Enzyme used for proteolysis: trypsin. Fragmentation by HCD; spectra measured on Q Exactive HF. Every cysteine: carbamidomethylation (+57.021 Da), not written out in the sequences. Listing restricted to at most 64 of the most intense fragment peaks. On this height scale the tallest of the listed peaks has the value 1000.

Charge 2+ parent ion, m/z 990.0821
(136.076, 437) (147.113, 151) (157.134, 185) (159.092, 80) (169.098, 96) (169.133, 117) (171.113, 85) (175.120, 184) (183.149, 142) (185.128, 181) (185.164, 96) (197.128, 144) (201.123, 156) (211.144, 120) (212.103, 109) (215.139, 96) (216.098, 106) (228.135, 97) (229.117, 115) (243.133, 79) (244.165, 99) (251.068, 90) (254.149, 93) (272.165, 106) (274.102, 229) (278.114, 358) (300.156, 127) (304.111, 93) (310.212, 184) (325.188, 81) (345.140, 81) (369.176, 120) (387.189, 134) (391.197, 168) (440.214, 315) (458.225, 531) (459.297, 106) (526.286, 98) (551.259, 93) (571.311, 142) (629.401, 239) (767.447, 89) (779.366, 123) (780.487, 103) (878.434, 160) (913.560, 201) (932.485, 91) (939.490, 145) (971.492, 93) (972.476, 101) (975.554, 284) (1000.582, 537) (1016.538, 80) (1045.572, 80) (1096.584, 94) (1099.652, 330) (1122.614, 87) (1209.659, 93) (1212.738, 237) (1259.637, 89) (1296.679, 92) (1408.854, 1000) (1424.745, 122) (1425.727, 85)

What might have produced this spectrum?
AISADLPVLVSGNIGLGAALK
Chance of being right: 99%
Close rivals: none

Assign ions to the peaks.
147.113 -> y1; 157.134 -> a2; 169.133 -> internal PV-CO; 171.113 -> internal IG; 183.149 -> internal LP-CO; 185.128 -> b2; 197.128 -> internal PV; 201.123 -> internal IS; 211.144 -> internal LP; 228.135 -> internal NI; 229.117 -> internal DL; 244.165 -> a3; 254.149 -> b3-H2O; 272.165 -> b3; 274.102 -> internal SAD; 300.156 -> internal ADL; 310.212 -> internal LPV; 325.188 -> b4-H2O; 387.189 -> internal ISAD; 440.214 -> b5-H2O; 458.225 -> b5; 459.297 -> y5; 571.311 -> b6; 629.401 -> y7; 913.560 -> y10; 1000.582 -> y11; 1099.652 -> y12; 1212.738 -> y13; 1408.854 -> y15

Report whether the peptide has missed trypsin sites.
It has none.

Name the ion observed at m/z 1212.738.
For m/z 1212.738, the assignment is y13: the last 13 residues (LVSGNIGLGAALK), charge 1+.

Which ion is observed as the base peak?
m/z 1408.854, ion y15, the last 15 residues (PVLVSGNIGLGAALK), charge 1+.

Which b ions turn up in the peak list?
b2, b3, b5 and b6.